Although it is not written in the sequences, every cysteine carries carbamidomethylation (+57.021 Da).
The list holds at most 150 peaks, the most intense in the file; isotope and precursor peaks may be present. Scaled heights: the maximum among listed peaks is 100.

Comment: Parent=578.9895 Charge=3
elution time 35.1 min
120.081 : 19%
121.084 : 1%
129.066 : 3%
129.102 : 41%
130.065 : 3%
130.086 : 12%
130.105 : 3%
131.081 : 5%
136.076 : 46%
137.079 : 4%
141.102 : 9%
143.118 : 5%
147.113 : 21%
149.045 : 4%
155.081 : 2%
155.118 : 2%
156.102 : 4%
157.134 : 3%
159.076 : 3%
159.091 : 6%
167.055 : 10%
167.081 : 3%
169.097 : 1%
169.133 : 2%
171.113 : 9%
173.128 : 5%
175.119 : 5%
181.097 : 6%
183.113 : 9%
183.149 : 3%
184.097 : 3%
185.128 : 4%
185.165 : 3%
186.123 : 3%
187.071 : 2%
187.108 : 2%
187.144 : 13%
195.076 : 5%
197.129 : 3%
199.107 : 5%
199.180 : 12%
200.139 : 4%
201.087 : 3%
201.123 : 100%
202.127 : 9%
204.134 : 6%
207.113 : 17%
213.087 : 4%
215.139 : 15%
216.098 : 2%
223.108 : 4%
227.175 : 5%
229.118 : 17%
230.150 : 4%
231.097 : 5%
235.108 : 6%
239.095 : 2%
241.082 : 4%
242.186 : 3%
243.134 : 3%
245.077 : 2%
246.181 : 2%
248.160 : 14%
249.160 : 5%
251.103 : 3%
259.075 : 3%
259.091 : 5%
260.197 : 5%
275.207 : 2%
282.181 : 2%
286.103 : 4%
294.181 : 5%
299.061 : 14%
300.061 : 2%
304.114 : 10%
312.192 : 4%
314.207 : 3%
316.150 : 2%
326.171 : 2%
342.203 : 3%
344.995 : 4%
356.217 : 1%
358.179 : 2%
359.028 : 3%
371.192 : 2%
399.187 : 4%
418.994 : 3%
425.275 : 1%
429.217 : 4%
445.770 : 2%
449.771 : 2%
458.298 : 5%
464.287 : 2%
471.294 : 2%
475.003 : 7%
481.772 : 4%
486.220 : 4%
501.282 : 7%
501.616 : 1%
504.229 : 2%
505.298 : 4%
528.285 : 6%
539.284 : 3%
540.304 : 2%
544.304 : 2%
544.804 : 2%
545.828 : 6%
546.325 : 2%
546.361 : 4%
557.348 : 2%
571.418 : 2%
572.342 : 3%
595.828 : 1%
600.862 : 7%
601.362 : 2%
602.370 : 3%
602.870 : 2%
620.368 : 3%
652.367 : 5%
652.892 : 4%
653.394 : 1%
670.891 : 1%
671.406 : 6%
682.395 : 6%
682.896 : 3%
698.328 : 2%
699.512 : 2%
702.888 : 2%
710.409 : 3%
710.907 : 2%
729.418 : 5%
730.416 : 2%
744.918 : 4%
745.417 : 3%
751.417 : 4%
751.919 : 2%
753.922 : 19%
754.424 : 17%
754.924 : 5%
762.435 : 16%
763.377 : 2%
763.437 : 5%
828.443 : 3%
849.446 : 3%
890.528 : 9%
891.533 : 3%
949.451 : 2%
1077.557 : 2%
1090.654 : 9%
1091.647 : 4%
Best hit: DLSDTISLKGTVSGITK (confidence 0.99)
Mods: none
Elemental formula: C74H131N19O28
Precursor mass error: +3.2 ppm
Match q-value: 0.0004
From protein: Efflux system component YknX (yknX_2, C7GAC9)
Organism: Roseburia intestinalis
Order taken from the database: D1-L2, S7-L8, G10-V12, S13-I15
Peak labels: 129.102: y1-H2O | 130.086: y1-NH3 | 130.105: y1-H2O isotope | 147.113: y1 | 201.123: a2 | 202.127: a2 isotope | 229.118: b2 | 230.150: y2-H2O | 248.160: y2 | 286.103: int. SDT-H2O | 304.114: int. SDT | 314.207: int. ISL | 316.150: b3 | 445.770: y9²⁺ | 505.298: y5 | 545.828: y11²⁺ | 546.325: y11²⁺ isotope | 602.370: y12²⁺ | 602.870: y12²⁺ isotope | 652.892: y13²⁺ | 653.394: y13²⁺ isotope | 710.409: y14²⁺ | 710.907: y14²⁺ isotope | 744.918: y15-H2O²⁺ | 745.417: y15-H2O²⁺ isotope | 753.922: y15²⁺ | 754.424: y15²⁺ isotope | 754.924: y15²⁺ 2nd isotope | 762.435: y8 | 763.437: y8 isotope | 890.528: y9 | 891.533: y9 isotope | 1090.654: y11

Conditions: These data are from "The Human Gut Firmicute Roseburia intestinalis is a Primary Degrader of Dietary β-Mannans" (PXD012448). The sample material stems from Roseburia intestinalis L1-82. Sample details: strain: L1-82; genome: PRJNA30005; medium: YCFA with 0.5% acetylated galactoglucomannan; time: mid-exponential phase. The proteins were cleaved with trypsin. The measurements used Q Exactive as the mass spectrometer and HCD for fragmentation.